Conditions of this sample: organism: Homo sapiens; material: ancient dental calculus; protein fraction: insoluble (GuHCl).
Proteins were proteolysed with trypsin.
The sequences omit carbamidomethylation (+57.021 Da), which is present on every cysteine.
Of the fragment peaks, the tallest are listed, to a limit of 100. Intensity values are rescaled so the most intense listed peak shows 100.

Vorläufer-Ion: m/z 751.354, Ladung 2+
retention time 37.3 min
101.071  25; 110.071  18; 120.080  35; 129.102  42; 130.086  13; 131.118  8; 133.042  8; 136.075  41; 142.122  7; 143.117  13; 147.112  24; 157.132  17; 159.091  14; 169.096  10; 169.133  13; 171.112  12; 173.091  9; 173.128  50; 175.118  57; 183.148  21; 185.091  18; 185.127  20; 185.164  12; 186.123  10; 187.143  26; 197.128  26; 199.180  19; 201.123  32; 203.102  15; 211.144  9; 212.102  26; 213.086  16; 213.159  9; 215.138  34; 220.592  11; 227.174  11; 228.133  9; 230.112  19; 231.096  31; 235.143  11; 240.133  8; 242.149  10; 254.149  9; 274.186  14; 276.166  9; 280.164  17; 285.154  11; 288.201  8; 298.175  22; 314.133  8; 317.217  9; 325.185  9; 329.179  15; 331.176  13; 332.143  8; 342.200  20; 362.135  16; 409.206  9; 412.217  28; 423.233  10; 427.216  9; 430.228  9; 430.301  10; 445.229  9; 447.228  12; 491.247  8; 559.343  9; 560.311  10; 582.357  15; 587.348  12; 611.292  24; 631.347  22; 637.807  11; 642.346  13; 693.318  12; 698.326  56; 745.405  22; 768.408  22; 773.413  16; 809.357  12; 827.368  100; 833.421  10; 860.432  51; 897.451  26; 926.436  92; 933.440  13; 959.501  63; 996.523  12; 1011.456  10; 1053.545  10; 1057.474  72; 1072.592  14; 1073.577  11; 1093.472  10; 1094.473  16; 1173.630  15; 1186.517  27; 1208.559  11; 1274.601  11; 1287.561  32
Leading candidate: LTTEMVESGMFTR (prob. 0.99)
Theoretical neutral mass: 1500.6953 Da
Share of listed intensity explained: 35%
Cleavages seen: 10 of 12
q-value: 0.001
Measured neutral mass: 1500.693 Da
Stretches of unproven order: L1-T2, G9-M10
Marked peaks: immonium F = 120.080 | y1 = 175.118 | a2 = 187.143 | b2-H2O = 197.128 | b2 = 215.138 | y2 = 276.166 | b3-H2O = 298.175 | internal-TTE-H2O = 314.133 | internal-TTE = 332.143 | internal-TEM = 362.135 | y3 = 423.233 | b4-H2O = 427.216 | b4 = 445.229 | y5 = 611.292 | y6 = 698.326 | y7-H2O = 809.357 | y7 = 827.368 | y8 = 926.436 | y9 = 1057.474 | y10 = 1186.517 | y11 = 1287.561